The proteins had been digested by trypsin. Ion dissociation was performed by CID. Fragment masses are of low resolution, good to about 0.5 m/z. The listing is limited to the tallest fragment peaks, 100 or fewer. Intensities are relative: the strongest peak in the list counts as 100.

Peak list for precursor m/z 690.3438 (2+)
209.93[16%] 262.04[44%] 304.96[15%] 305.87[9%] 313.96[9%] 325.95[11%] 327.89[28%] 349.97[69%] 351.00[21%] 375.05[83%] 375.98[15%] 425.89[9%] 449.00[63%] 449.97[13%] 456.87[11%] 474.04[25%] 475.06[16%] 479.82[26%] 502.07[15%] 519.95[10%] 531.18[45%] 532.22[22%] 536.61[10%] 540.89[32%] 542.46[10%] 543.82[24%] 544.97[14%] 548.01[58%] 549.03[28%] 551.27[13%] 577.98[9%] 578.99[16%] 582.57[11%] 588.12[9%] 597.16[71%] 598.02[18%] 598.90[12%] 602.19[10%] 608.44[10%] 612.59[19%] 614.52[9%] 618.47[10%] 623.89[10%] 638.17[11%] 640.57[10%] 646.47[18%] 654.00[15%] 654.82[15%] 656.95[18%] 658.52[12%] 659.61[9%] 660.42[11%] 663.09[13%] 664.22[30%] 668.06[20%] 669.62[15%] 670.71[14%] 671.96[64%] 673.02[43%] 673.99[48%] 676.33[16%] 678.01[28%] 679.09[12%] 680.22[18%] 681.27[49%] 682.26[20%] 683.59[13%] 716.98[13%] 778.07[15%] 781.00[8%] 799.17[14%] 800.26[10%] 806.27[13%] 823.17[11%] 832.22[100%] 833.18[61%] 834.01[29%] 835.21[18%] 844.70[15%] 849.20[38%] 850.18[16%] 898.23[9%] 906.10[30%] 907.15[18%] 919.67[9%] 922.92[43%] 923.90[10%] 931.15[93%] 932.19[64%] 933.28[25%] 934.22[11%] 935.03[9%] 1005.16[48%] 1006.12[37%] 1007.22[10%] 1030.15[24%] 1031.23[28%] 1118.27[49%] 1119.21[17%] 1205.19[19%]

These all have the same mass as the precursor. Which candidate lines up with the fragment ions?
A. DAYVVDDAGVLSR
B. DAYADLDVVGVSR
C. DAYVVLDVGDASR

A - DAYVVDDAGVLSR. The matched b and y ions number 20 for A, 9 for B and 11 for C.

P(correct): 99%
Marked peaks: {"262.04": "y2", "349.97": "b3", "351.00": "b3 iso1", "375.05": "y3", "375.98": "y3 iso1", "449.00": "b4", "449.97": "b4 iso1", "474.04": "y4", "531.18": "y5", "548.01": "b5", "549.03": "b5 iso1", "597.16": "y11++", "602.19": "y6", "663.09": "b6", "681.27": "parent-H2O++", "778.07": "b7", "832.22": "y8", "833.18": "y8 iso1", "849.20": "b8", "850.18": "b8 iso1", "906.10": "b9", "907.15": "b9 iso1", "931.15": "y9", "932.19": "y9 iso1", "1005.16": "b10", "1006.12": "b10 iso1", "1118.27": "b11", "1119.21": "b11 iso1"}